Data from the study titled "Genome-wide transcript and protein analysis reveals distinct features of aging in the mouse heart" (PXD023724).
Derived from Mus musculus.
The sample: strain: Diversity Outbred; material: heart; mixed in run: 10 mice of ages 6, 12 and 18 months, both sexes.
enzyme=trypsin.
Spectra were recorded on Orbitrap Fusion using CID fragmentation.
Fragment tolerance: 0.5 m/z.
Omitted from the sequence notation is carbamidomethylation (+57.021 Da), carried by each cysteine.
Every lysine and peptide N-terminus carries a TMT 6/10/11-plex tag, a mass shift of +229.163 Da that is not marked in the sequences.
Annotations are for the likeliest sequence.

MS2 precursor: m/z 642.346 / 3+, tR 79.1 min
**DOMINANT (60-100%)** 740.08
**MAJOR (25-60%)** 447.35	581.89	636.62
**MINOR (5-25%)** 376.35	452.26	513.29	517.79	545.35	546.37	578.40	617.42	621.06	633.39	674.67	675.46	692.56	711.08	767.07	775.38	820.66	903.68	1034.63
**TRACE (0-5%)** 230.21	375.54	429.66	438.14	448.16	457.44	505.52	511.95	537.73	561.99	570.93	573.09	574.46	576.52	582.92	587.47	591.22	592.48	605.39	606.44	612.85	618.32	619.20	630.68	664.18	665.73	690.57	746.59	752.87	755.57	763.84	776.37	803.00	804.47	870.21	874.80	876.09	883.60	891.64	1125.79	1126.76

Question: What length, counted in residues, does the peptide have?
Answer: Its length is 15 residues.

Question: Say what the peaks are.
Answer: 376.35: y1, 447.35: y2, 578.40: y3, 692.56: y4, 891.64: y7, 511.95: y8++, 545.35: b3, 804.47: b6, 903.68: b7, 452.26: b7++, 1034.63: b8, 517.79: b8++, 546.37: b9++, 581.89: b10++, 617.42: b11++, 674.67: b12++, 740.08: b13++, 775.38: b14++, 636.62: precursor-H2O+++, 448.16: y2 isotope

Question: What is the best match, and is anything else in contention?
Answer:
1. DTVTTGVMGAANMAK (99%)

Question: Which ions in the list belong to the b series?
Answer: b3, b6, b7, b8, b9, b10, b11, b12, b13 and b14.